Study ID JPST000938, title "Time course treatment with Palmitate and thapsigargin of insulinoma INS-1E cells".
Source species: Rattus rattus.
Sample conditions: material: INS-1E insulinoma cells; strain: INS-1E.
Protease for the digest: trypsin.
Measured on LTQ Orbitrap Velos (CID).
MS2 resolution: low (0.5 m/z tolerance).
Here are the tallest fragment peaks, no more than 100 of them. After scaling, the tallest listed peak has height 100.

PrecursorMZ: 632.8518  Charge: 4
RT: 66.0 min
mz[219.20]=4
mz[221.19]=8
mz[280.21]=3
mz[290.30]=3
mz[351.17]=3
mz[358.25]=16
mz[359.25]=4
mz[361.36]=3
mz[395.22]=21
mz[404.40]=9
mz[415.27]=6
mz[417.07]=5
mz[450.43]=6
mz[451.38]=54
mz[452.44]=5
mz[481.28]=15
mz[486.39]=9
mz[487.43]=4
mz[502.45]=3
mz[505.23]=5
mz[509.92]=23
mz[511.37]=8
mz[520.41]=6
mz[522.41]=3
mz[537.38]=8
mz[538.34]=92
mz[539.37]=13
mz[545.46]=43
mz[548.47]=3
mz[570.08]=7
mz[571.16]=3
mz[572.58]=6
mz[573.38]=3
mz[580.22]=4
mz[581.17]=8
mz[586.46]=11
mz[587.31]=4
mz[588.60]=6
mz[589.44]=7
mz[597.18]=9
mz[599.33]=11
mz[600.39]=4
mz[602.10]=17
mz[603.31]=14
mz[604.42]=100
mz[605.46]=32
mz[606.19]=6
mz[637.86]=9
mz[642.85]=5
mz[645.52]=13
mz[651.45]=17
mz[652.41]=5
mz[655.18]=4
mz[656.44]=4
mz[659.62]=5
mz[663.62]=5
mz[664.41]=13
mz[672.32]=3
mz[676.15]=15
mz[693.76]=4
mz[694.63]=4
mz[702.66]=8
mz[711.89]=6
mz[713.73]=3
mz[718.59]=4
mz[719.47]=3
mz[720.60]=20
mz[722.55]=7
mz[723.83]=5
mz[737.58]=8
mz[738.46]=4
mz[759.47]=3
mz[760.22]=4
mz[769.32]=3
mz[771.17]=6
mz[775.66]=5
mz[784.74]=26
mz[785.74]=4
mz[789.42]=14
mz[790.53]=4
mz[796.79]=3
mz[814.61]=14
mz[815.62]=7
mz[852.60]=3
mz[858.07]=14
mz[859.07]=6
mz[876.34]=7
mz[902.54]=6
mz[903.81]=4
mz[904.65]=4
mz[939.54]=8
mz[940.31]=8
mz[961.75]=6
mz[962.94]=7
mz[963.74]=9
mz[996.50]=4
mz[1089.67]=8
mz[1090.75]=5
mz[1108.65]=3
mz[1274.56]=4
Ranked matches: {"[iTRAQ8plex]-VTVPLM[Oxidation]GAISDLC[Carbamidomethyl]EALSK[iTRAQ8plex]": 0.99}
Modifications: an iTRAQ 8-plex tag on the N-terminus, oxidation on M6, carbamidomethylation on C13 and an iTRAQ 8-plex tag on K18
Calculated monoisotopic mass: 2527.3851 Da
Matched intensity: 57%
Backbone bonds with an ion: 13 of 17
Protein: Ubiquitin carboxyl-terminal hydrolase 4 (Usp4, B2GUZ1)
Protein positions: 507-524
Stretches of unproven order: T2-V3, P4-L5, D11-L12, C13-E14
Annotation: 451.38 y1, 538.34 y2, 651.45 y3, 722.55 y4, 720.60 y10 2+, 784.74 y12 2+, 858.07 y13 2+, 404.40 b1, 604.42 b3, 814.61 b5, 961.75 b6, 481.28 b6 2+, 509.92 b7 2+, 1089.67 b8, 545.46 b8 2+, 602.10 b9 2+, 645.52 b10 2+, 759.47 b12 2+, 939.54 b15 2+, 520.41 y2-H2O, 586.46 b3-H2O, 452.44 y1 M+1, 539.37 y2 M+1, 587.31 b3-H2O M+1, 605.46 b3 M+1, 652.41 y3 M+1, 815.62 b5 M+1, 1090.75 b8 M+1